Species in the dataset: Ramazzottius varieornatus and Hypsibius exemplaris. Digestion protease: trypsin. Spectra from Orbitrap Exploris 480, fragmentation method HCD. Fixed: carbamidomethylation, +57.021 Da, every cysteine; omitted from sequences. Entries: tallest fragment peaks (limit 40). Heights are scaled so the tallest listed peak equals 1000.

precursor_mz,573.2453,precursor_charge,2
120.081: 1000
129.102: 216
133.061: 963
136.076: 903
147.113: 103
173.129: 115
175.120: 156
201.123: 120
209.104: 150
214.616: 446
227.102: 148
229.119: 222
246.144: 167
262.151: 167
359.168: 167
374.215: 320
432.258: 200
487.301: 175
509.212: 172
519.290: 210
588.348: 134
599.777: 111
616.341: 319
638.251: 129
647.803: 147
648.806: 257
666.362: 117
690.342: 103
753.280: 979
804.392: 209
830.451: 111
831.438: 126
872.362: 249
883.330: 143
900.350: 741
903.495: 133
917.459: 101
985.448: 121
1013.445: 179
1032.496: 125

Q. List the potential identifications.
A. HADNAEDFLN
Estimated probability: 0.99

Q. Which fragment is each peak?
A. 120.081 Imm-F | 753.280 b7 | 133.061 y1 | 900.350 b8 | 229.119 y2-NH3 | 509.212 b5 | 246.144 y2 | 209.104 b2 | 883.330 b8-NH3 | 638.251 b6

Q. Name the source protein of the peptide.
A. Vitellogenin domain-containing protein (RvY_01091-1, A0A1D1UL60, Ramazzottius varieornatus), residues 2837 to 2846.